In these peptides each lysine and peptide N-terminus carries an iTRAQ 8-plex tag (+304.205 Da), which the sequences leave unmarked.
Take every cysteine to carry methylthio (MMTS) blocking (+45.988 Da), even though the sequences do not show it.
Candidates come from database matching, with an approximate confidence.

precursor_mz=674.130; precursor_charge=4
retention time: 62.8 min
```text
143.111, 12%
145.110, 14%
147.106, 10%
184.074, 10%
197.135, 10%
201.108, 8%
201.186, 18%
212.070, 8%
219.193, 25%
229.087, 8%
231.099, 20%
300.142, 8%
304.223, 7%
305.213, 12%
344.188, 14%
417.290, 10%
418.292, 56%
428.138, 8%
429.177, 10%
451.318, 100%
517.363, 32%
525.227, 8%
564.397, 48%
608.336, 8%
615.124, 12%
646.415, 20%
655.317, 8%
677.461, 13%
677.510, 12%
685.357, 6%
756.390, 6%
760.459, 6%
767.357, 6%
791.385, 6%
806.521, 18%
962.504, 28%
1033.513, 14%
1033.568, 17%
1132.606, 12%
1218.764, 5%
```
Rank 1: IVENSDAVTEILNNAELLK
Confidence: probable
Molecular formula: C104[13C]14H201N29[15N]2O39 | Share of listed intensity explained: 51% | Cleavages seen: 9 of 18 | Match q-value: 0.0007 | Protein match: 26S proteasome non-ATPase regulatory subunit 5 (PSMD5, Q16401) | Position in protein: 110-128 | Protein's organism: Homo sapiens | Precursor neutral mass: 2692.491 Da | Residues whose order the peaks leave open: S5-D6, A7-V8, T9-A15, E16-L17
Identified fragments: 305.213 = intact tag, 418.292 = b1, 451.318 = y1, 517.363 = b2, 564.397 = y2, 646.415 = b3, 760.459 = b4, 806.521 = y4, 962.504 = b6, 1132.606 = b8

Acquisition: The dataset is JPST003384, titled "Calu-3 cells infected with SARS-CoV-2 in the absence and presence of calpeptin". This sample is of Homo sapiens origin. Recorded for this sample: strain: Calu-3; material: cells. Digestion was done with trypsin. The peptides were measured on TripleTOF 5600.